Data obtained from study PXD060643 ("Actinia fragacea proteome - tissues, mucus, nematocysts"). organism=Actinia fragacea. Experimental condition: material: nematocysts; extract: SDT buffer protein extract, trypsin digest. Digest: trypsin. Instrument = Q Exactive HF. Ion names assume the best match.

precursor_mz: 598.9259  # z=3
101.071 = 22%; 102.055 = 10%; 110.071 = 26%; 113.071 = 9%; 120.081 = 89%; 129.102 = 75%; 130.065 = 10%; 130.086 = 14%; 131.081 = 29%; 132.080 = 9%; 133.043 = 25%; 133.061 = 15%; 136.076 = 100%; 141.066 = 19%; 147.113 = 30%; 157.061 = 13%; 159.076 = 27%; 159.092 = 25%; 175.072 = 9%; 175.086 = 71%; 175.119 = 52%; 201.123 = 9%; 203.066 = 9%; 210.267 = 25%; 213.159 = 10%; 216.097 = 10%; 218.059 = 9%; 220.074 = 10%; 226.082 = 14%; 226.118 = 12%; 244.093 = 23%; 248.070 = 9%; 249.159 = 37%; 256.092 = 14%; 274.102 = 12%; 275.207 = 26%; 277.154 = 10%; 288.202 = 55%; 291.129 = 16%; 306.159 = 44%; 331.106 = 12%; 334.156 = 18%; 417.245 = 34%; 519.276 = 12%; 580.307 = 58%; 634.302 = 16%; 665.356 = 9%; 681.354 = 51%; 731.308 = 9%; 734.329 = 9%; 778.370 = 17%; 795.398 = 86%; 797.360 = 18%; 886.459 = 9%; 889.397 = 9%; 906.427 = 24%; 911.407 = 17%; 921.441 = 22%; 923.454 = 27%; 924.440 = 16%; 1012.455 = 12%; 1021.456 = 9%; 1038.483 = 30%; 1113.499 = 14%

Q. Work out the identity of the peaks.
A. {"y1": 147.113, "y2": 275.207, "y4": 519.276, "y5": 634.302, "y6": 797.360, "y7": 911.407, "y8": 1012.455, "y9": 1113.499, "y12²⁺": 731.308, "b2": 334.156, "y1-H2O": 129.102, "y1-NH3": 130.086, "a2": 306.159, "imm. E": 102.055, "imm. F": 120.081, "imm. C(cam)": 133.043, "imm. Y": 136.076, "imm. W": 159.092}

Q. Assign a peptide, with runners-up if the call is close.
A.
* FWC[Carbamidomethyl]STTTNYDEDKK, 99%

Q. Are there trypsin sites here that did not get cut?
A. 1, after K13.

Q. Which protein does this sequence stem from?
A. Epididymal sperm-binding protein 1-like (LOC116287957, A0A6P8HCV8, Actinia tenebrosa), residues 218 to 231.